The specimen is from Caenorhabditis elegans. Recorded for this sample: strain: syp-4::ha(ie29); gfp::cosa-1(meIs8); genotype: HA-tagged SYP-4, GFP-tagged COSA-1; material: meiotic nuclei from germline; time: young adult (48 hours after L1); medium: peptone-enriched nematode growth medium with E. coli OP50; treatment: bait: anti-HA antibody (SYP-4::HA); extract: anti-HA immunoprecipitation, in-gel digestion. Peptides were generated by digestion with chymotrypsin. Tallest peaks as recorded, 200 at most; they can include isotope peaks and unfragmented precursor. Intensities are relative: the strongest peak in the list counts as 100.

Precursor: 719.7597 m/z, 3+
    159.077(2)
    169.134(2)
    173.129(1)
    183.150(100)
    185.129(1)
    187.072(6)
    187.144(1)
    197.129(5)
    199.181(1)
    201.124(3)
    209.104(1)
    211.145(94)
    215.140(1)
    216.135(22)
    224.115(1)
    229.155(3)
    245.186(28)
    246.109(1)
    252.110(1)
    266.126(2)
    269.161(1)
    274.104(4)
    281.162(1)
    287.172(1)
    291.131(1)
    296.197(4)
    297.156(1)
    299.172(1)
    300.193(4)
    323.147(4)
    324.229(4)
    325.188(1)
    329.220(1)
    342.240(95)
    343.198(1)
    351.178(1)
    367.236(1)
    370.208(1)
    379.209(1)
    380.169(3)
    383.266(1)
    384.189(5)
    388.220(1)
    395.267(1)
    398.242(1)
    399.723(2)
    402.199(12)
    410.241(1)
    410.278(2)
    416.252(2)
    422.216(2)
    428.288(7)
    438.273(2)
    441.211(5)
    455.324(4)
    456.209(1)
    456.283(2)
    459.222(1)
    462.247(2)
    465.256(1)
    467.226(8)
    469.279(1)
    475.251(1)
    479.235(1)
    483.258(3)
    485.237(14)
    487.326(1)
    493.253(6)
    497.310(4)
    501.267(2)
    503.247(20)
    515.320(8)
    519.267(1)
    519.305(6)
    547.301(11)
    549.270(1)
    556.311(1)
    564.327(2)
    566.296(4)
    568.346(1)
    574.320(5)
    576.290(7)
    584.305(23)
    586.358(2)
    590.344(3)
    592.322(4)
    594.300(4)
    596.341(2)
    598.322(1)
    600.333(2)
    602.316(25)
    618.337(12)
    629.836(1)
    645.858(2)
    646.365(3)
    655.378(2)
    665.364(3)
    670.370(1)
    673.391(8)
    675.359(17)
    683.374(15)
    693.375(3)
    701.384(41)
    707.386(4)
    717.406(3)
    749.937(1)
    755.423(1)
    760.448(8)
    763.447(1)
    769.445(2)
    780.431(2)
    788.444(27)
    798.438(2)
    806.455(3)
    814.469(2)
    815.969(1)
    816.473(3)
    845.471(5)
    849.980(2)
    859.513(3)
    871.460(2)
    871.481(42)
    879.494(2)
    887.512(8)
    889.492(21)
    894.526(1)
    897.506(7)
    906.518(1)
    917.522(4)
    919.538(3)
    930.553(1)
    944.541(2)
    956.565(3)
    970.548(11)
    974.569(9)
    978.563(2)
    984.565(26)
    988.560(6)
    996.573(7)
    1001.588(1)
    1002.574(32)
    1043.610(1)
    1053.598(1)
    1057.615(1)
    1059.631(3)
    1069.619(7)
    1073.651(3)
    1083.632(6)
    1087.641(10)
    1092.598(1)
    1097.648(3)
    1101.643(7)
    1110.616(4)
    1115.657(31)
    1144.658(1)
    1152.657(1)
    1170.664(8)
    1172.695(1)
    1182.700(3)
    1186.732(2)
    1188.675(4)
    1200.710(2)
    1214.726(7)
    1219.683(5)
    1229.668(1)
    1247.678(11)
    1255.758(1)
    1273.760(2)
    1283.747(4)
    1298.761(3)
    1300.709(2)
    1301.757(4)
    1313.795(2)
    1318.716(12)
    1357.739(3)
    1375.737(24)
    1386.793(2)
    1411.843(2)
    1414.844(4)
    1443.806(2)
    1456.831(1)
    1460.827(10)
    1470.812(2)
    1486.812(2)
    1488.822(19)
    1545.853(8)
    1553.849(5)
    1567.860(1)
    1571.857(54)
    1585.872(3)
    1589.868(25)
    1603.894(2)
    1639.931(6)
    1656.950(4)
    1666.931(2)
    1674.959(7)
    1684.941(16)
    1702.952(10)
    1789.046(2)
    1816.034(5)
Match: DASKTVVPVVGGHAGITIIPLL [confident, 99%]
Molecular formula: C99H169N25O28 | Theoretical neutral mass: 2156.2569 Da | Error: +0.2 ppm | Share of listed intensity explained: 59% | Backbone bonds with an ion: 19 of 21 | From protein: Malate dehydrogenase, mitochondrial (mdh-2, O02640) | Residues: 192-213 | Organism: Caenorhabditis elegans | Precursor neutral mass: 2156.257 Da | Cleavage: one end was not made by the enzyme | Stretches of unproven order: D1-A2
Peak identities: int IP-28 183.15; y3 342.24; int IP 211.15; b17-18 1571.86; b7 701.38; y2 245.19; b6 602.32; b17 1589.87; b15 1375.74; b6-18 584.31; int SK 216.14; b5 503.25; b16 1488.82; b18-18 1684.94; b7-18 683.37; b5-18 485.24; b14 1318.72; b4 402.20; b13 1247.68; b12-17(2+) 547.30; b18 1702.95; a16 1460.83; a7 673.39; int KTVV 428.29; a18 1674.96; b9 897.51; b10 996.57; b2 187.07; int VP 197.13; a13 1219.68; a6 574.32; b4-18 384.19; b19 1816.03; b3 274.10; b12 1110.62; y4 455.32; int VVP 296.20; int GGHA 323.15; y3-18 324.23; int TVV 300.19; int TV 201.12; int VP-28 169.13; a2 159.08; b14-18 1300.71; b8 798.44; int SKTV 416.25; b16-18 1470.81; b10-18 978.56; int GHA 266.13; b8-18 780.43; b8(2+) 399.72; b9-18 879.49; int KTV 329.22; int GGH 252.11; b11 1053.60; a5 475.25; b13-18 1229.67; int IT 215.14; int AGIT 343.20; b12-18 1092.60; int ASK 287.17; int IT-28 187.14; int TV-28 173.13; int ASK-18 269.16; int HAGI 379.21; a3 246.11; int HA 209.10; int VVPV 395.27; int PVVGG 410.24; int ASKT 388.22; int VGGH 351.18